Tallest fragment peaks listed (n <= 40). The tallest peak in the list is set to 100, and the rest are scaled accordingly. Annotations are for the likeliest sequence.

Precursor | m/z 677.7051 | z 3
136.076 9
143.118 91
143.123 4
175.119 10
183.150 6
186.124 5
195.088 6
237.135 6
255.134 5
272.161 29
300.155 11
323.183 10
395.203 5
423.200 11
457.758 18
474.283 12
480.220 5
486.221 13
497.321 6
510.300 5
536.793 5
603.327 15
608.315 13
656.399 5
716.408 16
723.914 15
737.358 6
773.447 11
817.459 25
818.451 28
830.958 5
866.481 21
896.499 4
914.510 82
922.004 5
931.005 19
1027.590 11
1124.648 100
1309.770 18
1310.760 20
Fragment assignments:
143.118,a1
175.119,y1
186.124,int GK
195.088,int HG
237.135,int VH
272.161,a2
300.155,b2
323.183,int HGK
423.200,int ADVH
457.758,y7 2+
474.283,y3
486.221,b4
603.327,y4
716.408,y5
723.914,y12 2+
773.447,y13 2+
817.459,y6
830.958,y14 2+
866.481,y15 2+
896.499,y7-H2O
914.510,y7
922.004,y16-H2O 2+
931.005,y16 2+
1027.590,y8
1124.648,y9
1309.770,y11
Suggested sequence: [+57.0215]-LEADVHGKPLPTIEWLR (confidence 0.90)
Monoisotopic mass: 2030.0949 Da
Precursor error: -0.7 ppm
Matched intensity: 82%
Bonds covered: 14 of 16
Species: Mus musculus
Observed mass: 2030.093 Da

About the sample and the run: Origin (species): Mus musculus. Conditions of this sample: material: soleus muscle fiber sarcoplasm, laser-microdissected; extract: tryptic digest. Cleavage enzyme: trypsin. Run on Q Exactive.